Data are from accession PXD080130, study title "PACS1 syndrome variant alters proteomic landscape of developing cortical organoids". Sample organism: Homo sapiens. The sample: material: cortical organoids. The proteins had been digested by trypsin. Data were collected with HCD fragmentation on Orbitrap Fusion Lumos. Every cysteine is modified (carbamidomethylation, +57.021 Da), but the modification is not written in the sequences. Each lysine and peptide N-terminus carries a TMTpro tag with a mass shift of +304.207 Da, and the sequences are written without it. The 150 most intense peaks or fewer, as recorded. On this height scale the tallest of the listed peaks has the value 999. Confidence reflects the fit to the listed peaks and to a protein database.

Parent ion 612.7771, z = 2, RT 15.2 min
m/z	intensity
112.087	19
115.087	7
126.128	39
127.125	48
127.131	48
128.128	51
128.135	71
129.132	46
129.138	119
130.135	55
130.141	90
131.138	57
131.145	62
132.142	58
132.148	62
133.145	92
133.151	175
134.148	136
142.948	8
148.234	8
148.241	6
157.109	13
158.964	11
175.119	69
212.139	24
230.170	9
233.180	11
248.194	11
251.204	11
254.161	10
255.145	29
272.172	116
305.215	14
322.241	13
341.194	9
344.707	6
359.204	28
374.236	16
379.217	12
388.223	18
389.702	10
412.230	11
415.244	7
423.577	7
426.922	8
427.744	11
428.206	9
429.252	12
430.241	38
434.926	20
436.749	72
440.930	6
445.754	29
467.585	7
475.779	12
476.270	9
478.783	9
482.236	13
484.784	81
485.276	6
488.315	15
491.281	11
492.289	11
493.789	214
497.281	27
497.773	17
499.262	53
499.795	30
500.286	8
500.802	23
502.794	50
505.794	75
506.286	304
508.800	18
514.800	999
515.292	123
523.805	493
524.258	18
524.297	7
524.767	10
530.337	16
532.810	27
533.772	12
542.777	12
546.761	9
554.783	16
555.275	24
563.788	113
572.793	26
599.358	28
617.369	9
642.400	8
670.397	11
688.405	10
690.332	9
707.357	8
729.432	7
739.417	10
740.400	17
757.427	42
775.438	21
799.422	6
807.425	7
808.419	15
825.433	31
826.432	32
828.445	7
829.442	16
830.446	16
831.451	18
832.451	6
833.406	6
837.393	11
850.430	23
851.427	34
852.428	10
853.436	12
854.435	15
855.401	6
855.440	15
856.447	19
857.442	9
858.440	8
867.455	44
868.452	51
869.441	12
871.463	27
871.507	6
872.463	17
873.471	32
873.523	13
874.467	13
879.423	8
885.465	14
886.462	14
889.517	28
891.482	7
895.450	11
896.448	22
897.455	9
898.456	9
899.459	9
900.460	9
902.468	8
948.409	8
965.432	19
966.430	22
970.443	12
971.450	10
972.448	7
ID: S(ph)RSAS(ph)PR
P(correct): 55%
Other contenders: S(ph)RS(ph)ASPR (prob. 35%)
The site of the modification is ambiguous.
Source protein: Serine/arginine-rich splicing factor 7 (SRSF7, Q16629) | Protein positions: 155-161
Matched peaks (best match):
ion	m/z
y(1)	175.12
y(2)	272.17
y(1)-H2O	157.11
y(2)-H2O	254.16
y(2)-NH3	255.15
y(3)-H3PO4	341.19
y(4)-H3PO4	412.23
y(5)-H3PO4	499.26
b(2)-H3PO4	530.34
b(3)-H3PO4	617.37
b(4)-H3PO4	688.41
b(4)-H3PO4^2+	344.71
b(5)-H3PO4	855.40
b(5)-H3PO4^2+	428.21
precursor-H3PO4^2+	563.79
Imm-R-NH3	112.09
tag ion	305.22
tag reporter	126.13
tag reporter	127.13
tag reporter	127.13
tag reporter	128.13
tag reporter	128.14
tag reporter	129.13
tag reporter	129.14
tag reporter	130.14
tag reporter	130.14
tag reporter	131.14
tag reporter	131.15
tag reporter	132.14
tag reporter	132.15
tag reporter	133.15
tag reporter	133.15
tag reporter	134.15